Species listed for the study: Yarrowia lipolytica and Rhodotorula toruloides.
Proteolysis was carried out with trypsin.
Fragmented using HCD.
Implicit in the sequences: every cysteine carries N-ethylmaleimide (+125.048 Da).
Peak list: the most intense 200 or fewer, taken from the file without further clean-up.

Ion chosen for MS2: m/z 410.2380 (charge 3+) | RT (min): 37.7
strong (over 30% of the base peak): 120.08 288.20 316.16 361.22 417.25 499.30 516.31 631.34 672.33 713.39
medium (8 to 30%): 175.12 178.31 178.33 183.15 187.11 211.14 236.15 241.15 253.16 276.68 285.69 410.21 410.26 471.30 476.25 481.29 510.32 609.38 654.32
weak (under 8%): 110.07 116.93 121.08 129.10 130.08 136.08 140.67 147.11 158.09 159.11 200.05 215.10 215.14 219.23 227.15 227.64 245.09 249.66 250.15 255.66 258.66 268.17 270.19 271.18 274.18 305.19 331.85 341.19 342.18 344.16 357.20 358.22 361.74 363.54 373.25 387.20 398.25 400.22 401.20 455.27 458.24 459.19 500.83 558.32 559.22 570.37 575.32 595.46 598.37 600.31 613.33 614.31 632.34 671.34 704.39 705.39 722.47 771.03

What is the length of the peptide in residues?
10 amino acid residues.

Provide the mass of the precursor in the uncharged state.
(m/z − 1.00728) × 3 = 1227.692 Da.

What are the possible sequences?
IRQTVDVELR
Confidence: 99%

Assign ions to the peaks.
631.34 is y5 | 499.30 is b4 | 417.25 is y3 | 288.20 is y2 | 516.31 is y4 | 713.39 is b6 | 175.12 is y1 | 481.29 is b4-H2O | 187.11 is VD-CO internal | 241.15 is b4-H2O(2+) | 253.16 is b2-NH3 | 471.30 is a4 | 598.37 is b5 | 215.10 is VD internal | 270.19 is b2 | 398.25 is b3 | 613.33 is y5-H2O | 158.09 is y1-NH3 | 570.37 is a5 | 250.15 is b4(2+) | 271.18 is y2-NH3 | 357.20 is b6(2+) | 614.31 is y5-NH3 | 558.32 is y9(2+) | 632.34 is y5+i | 400.22 is y3-NH3 | 258.66 is y4(2+)

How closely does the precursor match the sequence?
The error is -1.1 ppm relative to the theoretical m/z of 410.2385.